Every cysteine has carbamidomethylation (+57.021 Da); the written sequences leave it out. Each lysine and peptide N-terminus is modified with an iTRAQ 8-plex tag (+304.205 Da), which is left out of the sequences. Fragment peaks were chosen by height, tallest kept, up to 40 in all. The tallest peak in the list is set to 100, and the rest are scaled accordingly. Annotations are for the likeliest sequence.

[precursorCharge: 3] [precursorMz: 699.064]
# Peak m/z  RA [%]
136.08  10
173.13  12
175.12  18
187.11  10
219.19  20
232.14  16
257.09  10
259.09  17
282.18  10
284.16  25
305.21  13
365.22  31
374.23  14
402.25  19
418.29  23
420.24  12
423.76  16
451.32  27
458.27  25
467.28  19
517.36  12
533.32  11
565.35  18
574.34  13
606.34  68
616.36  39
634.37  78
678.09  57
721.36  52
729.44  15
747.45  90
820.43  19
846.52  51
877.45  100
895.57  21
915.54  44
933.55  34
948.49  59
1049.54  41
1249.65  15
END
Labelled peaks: y9 at 877.45; b4 at 747.45; b3 at 634.37; y6 at 606.34; y10 at 948.49; y7 at 721.36; b5 at 846.52; b6-H2O at 915.54; y11 at 1049.54; b3-H2O at 616.36; b6 at 933.55; y4 at 402.25; y8 at 820.43; y1 at 175.12; y2 at 232.14; y13 at 1249.65; b4-H2O at 729.44; b1 at 420.24; b2 at 533.32; internal-VS at 187.11
Call: DLTIVSLTAGVDGFGIGR
How sure: very high, 99%
Close rivals: n/a
Formula: C86[13C]7H155N24[15N]O29
Calculated mass: 2094.1628 Da
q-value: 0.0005
From protein: Uncharacterized protein (PTTT1_LOCUS32083, A0A8J9T714)
Residues: 77-94
Protein's organism: Phaeodactylum tricornutum
Measured neutral mass: 2094.170 Da
Stretches of unproven order: G13-F14, G15-I16

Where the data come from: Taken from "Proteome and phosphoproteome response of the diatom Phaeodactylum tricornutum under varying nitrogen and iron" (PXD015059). The sample derives from Phaeodactylum tricornutum. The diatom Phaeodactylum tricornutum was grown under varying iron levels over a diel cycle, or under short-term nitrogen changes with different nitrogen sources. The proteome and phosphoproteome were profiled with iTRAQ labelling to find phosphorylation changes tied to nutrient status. Digestion enzyme: trypsin. Instrument: LTQ Orbitrap Velos.